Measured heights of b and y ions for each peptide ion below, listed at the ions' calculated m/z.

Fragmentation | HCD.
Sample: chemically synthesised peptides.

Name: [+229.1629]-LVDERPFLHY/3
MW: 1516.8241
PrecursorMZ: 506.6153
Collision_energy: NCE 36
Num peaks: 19
182.0812 10 y1
319.1401 20 y2
338.6763 2 y5++
343.2543 15 b1
416.7269 2 y6++
421.7503 15 b5++
432.2242 2 y3
442.3227 11 b2
470.2767 3 b6++
481.2481 13 y7++
543.8109 44 b7++
557.3496 100 b3
600.3529 43 b8++
668.8824 11 b9++
676.3453 4 y5
686.3922 7 b4
842.4933 2 b5
1086.6145 4 b7
1199.6986 3 b8

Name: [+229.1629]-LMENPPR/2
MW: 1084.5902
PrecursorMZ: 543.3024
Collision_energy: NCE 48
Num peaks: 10
175.1190 58 y1
272.1717 18 y2
343.2543 100 b1
369.2245 35 y3
474.2948 71 b2
483.2674 21 y4
603.3373 79 b3
612.3100 3 y5
717.3802 32 b4
743.3505 5 y6

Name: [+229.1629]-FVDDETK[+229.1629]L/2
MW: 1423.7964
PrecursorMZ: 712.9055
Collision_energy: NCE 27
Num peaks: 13
377.2386 41 b1
476.3070 27 b2
489.3598 10 y2
590.4075 28 y3
591.3340 100 b3
647.3582 79 b7++
706.3609 74 b4
719.4501 71 y4
834.4770 83 y5
835.4035 17 b5
936.4512 10 b6
949.5040 23 y6
1048.5724 41 y7

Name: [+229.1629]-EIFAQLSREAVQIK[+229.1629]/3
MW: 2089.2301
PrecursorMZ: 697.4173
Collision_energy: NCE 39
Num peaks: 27
359.2128 86 b1
376.2757 100 y1
472.2969 48 b2
489.3598 49 y2
536.8375 6 y7++
580.3535 7 y8++
587.8427 21 b8++
617.4184 48 y3
619.3653 39 b3
636.8955 7 y9++
652.3640 13 b9++
687.8826 15 b10++
690.4024 35 b4
700.9248 10 y10++
716.4868 25 y4
736.4434 15 y11++
737.4168 17 b11++
801.4460 37 b12++
809.9775 31 y12++
818.4610 46 b5
857.9881 13 b13++
866.5196 32 y13++
916.5665 17 y6
931.5450 34 b6
1018.5771 7 b7
1159.6996 1 y8
1473.8263 3 b11

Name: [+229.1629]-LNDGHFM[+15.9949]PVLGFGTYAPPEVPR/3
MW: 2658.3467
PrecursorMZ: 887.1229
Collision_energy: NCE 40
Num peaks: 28
175.1190 16 y1
272.1717 17 y2
299.1714 2 y5++
343.2543 18 b1
347.6978 3 y6++
371.2401 16 y3
383.7059 100 b5++
457.2401 36 b6++
457.2972 5 b2
530.7578 45 b7++
572.3242 41 b3
597.3355 11 y5
628.8184 4 b9++
629.3456 71 b4
685.3604 2 b10++
694.3882 36 y6
765.4254 15 y7
766.4045 42 b5
913.4730 18 b6
928.4887 10 y8
1029.5364 5 y9
1060.5083 5 b7
1086.5579 13 y10
1233.6262 8 y11
1290.6477 24 y12
1403.7318 15 y13
1502.8002 2 y14
1599.8529 7 y15

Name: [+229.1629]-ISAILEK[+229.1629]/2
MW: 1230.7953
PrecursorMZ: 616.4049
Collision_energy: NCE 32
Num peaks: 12
343.2543 100 b1
376.2757 63 y1
430.2863 23 b2
501.3234 33 b3
505.3183 21 y2
614.4075 32 b4
618.4024 39 y3
727.4915 17 b5
731.4865 18 y4
802.5236 15 y5
856.5341 26 b6
889.5556 94 y6

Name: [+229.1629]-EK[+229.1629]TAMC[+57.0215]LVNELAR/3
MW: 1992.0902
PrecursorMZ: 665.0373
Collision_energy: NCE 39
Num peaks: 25
175.1190 73 y1
246.1561 10 y2
358.7390 14 b2++
409.2628 26 b3++
444.7814 56 b4++
488.2827 10 y4
510.3016 41 b5++
590.3170 100 b6++
602.3256 30 y5
646.8590 93 b7++
696.3932 59 b8++
701.3940 31 y6
716.4707 2 b2
753.4147 45 b9++
814.4781 15 y7
817.9360 52 b10++
874.4780 6 b11++
888.5555 4 b4
909.9965 11 b12++
974.5088 19 y8
1019.5959 3 b5
1105.5493 13 y9
1176.5864 7 y10
1179.6266 2 b6
1277.6340 5 y11

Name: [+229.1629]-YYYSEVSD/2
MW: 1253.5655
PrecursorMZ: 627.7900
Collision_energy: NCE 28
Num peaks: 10
134.0448 8 y1
221.0768 47 y2
320.1452 3 y3
393.2336 3 b1
556.2969 8 b2
719.3602 13 b3
806.3922 14 b4
935.4348 100 b5
1034.5032 36 b6
1121.5353 2 b7

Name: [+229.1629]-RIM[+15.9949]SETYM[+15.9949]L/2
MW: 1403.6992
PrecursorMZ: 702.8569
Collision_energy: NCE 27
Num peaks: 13
132.1019 1 y1
279.1373 24 y2
386.2713 3 b1
431.7363 6 b5++
442.2006 7 y3
482.2602 4 b6++
499.3554 2 b2
543.2483 2 y4
563.7919 28 b7++
637.3096 100 b8++
862.4654 3 b5
963.5131 7 b6
1126.5764 12 b7

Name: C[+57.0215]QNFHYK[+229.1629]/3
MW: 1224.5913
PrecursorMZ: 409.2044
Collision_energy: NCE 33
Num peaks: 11
270.1732 2 y2++
289.0965 8 b2
338.7026 59 y3++
376.2757 67 y1
403.1394 7 b3
412.2368 13 y4++
469.2583 14 y5++
533.2876 3 y6++
539.3391 100 y2
550.2078 6 b4
676.3979 14 y3

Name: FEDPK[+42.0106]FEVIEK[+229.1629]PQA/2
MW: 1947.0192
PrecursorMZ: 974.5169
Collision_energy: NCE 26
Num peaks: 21
277.1183 3 b2
315.1663 90 y3
392.1452 13 b3
659.3035 33 b5
672.4242 37 y4
778.9479 100 y11++
801.4668 53 y5
806.3719 25 b6
817.4374 28 b11++
836.4614 5 y12++
914.5508 62 y6
929.9930 3 b13++
935.4146 24 b7
1013.6193 39 y7
1034.4829 24 b8
1142.6619 35 y8
1147.5670 10 b9
1276.6096 6 b10
1289.7302 32 y9
1459.8358 3 y10
1633.8674 19 b11

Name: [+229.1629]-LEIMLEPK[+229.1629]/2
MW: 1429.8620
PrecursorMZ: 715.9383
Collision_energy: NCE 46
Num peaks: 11
343.2543 33 b1
376.2757 24 y1
472.2969 100 b2
473.3285 70 y2
585.3809 46 b3
602.3711 4 y3
715.4551 4 y4
716.4214 39 b4
829.5055 9 b5
846.4957 2 y5
958.5481 4 b6

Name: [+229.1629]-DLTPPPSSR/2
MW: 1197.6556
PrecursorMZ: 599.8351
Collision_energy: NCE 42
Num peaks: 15
175.1190 42 y1
262.1510 8 y2
272.1479 1 y5++
320.6743 2 y6++
345.1971 88 b1
349.1830 3 y3
446.2358 10 y4
458.2812 49 b2
543.2885 16 y5
559.3289 100 b3
640.3413 72 y6
656.3817 4 b4
741.3890 14 y7
854.4730 38 y8
937.5192 1 b7

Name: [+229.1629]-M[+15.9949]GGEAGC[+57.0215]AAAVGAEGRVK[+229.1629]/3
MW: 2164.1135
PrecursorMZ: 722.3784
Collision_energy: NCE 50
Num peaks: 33
316.2263 3 y3++
344.7370 20 y4++
376.2757 100 y1
409.2583 1 y5++
434.2271 5 b2
444.7769 3 y6++
473.2876 6 y7++
475.3441 61 y2
491.2485 12 b3
522.8218 6 y8++
558.3403 6 y9++
593.8589 4 y10++
620.2911 53 b4
629.3774 6 y11++
631.4453 3 y3
688.4667 40 y4
691.3282 19 b5
709.3928 2 y12++
737.9035 3 y13++
748.3497 23 b6
773.4221 6 y14++
817.5093 5 y5
888.5464 7 y6
908.3804 6 b7
945.5679 53 y7
979.4175 3 b8
1044.6364 27 y8
1115.6735 27 y9
1186.7106 24 y10
1257.7477 15 y11
1417.7783 4 y12
1474.7998 8 y13
1545.8369 3 y14